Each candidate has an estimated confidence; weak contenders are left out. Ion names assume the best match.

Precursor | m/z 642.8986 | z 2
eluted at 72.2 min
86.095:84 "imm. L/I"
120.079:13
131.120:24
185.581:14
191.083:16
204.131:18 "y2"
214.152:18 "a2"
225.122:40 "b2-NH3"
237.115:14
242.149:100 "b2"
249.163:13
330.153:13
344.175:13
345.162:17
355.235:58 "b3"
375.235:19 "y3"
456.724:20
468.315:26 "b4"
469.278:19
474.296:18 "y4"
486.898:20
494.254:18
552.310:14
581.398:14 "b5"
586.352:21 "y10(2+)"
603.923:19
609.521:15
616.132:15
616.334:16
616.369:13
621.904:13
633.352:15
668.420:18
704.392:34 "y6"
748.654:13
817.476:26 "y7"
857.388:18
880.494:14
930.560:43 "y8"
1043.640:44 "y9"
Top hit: IQLLLTEVK(carb)GK
Assignment confidence: 0.75
Next best: IQLLLTEVKGK(carb) (prob. 0.10)

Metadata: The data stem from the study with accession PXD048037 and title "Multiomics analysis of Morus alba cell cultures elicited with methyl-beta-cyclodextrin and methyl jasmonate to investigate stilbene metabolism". The specimen is from Morus alba. For digestion, trypsin was used. The fragmentation method was CID, and the measurements were made on 6550 iFunnel Q-TOF LC/MS.